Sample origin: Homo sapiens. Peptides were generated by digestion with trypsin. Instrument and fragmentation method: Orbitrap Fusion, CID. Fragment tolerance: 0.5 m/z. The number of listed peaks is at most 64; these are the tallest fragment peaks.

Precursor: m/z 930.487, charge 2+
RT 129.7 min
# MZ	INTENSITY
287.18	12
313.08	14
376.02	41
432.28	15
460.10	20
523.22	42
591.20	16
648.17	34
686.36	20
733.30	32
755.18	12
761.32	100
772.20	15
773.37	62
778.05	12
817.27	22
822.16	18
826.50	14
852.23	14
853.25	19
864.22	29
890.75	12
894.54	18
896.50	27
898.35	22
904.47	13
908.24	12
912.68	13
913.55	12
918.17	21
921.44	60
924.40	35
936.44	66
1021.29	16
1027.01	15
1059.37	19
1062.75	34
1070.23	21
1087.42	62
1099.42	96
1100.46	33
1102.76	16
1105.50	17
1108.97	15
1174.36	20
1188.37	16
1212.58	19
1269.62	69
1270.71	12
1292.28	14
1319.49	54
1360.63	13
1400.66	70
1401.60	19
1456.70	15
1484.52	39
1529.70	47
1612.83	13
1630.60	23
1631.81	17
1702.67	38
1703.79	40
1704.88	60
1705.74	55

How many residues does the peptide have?
11 residues in total.

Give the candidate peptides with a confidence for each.
  (tmt)-TEMGLYYSYFK(tmt) [99%]

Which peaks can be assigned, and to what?
y1	376.02
y2	523.22
y3	686.36
y4	773.37
y5	936.44
y6	1099.42
y7	1212.58
y8	1269.62
y9	1400.66
y10	1529.70
b2	460.10
b3	591.20
b4	648.17
b5	761.32
b6	924.40
b7	1087.42
b8	1174.36
b10	1484.52
b9-H2O	1319.49
a2	432.28
prec-H2O++	921.44
y6 iso1	1100.46
y8 iso1	1270.71
y9 iso1	1401.60

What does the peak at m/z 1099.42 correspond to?
It is y6 at m/z 1099.42: the last 6 residues (YYSYFK), charge 1+.